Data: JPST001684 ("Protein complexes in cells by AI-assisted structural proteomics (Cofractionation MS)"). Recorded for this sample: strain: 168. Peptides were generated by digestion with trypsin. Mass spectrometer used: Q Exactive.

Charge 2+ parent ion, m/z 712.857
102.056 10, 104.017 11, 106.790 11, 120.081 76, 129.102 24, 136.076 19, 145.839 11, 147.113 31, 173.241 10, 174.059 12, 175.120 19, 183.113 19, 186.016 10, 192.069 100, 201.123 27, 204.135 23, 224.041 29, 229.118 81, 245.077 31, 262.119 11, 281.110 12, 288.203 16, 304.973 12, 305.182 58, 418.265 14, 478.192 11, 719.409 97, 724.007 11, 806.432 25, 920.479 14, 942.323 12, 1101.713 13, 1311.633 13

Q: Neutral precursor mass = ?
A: That works out to 1423.699 Da: (m/z − 1.00728) × 2.

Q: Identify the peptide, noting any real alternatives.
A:
1. IDEFNSPGFITGK (99%)

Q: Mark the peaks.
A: Imm-E 102.06; Imm-F 120.08; y1-H2O 129.10; y1 147.11; a2 201.12; y2 204.14; b2 229.12; internal DE 245.08; internal FN 262.12; y3 305.18; y4 418.27; internal EFNS 478.19; y7 719.41; y8 806.43; y9 920.48; y12 1311.63

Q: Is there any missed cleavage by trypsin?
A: Count: 0.

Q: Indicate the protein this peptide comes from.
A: Cryptic catabolic NAD-specific glutamate dehydrogenase GudB (gudB, P50735), residues 177 to 189.

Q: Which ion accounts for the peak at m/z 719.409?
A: m/z 719.409 represents y7, namely the last 7 residues (PGFITGK), charge 1+.